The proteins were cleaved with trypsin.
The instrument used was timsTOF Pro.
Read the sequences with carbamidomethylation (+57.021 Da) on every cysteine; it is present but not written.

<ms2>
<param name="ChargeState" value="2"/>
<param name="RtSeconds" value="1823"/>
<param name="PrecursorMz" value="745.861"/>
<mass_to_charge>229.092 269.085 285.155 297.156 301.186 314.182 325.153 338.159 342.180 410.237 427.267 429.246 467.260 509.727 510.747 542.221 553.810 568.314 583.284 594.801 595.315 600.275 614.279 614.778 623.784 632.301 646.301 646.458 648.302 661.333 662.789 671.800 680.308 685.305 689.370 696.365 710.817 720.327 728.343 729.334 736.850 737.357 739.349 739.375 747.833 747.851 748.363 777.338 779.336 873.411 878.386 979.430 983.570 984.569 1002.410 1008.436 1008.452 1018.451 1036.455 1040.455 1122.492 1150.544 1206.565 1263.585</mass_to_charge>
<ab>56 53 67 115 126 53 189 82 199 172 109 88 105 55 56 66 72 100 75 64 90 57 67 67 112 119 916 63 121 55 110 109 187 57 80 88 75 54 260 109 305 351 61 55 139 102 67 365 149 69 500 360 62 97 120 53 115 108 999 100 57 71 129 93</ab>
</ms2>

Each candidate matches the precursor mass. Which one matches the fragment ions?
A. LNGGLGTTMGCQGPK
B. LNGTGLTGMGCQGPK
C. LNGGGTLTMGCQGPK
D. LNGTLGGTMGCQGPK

A = LNGGLGTTMGCQGPK. A count of matched b and y ions gives 12 for A, 8 for B, 10 for C and 9 for D.

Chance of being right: 0.99
Interpreted peaks:
1036.455,y10
646.301,y6
878.386,y8
777.338,y7
979.430,y9
737.357,parent-NH3++
736.850,parent-H2O++
342.180,b4
325.153,b4-NH3
680.308,y14-H2O++
1206.565,y12
301.186,y3
632.301,y13++
623.784,y13-NH3++
1018.451,y10-H2O
1263.585,y13
595.315,b7-H2O
429.246,y4
696.365,b8-H2O
285.155,b3
229.092,int. NGG
509.727,y10-H2O++
314.182,a4